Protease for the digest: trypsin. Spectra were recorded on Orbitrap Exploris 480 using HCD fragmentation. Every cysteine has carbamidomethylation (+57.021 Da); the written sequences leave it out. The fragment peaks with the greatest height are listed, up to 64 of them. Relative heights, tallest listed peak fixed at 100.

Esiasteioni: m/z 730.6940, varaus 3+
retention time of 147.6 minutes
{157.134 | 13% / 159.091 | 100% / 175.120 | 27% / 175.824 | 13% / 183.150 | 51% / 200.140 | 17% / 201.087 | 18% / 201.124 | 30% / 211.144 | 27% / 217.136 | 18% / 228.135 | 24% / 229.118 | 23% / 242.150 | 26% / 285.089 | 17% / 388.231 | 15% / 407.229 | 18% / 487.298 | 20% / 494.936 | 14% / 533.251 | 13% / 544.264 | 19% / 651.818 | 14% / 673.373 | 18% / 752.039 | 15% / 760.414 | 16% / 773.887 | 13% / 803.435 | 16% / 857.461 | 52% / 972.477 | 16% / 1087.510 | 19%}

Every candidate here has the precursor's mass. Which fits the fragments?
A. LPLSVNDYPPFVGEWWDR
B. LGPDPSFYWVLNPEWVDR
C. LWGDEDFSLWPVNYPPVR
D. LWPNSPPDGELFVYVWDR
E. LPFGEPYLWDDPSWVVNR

Final answer: E, LPFGEPYLWDDPSWVVNR. Compare the matched b and y ions: 2 for A, 1 for B, 1 for C, 1 for D and 10 for E.

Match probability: 0.99
Fragment annotation:
- y1 +R, 175.120
- y3 +VN, 388.231
- y4 +V, 487.298
- y5 +W, 673.373
- y6 +S, 760.414
- y7 +P, 857.461
- y8 +D, 972.477
- y9 +D, 1087.510
- y9++, 544.264
- b2 +LP, 211.144
- a2, 183.150
- imm(W), 159.091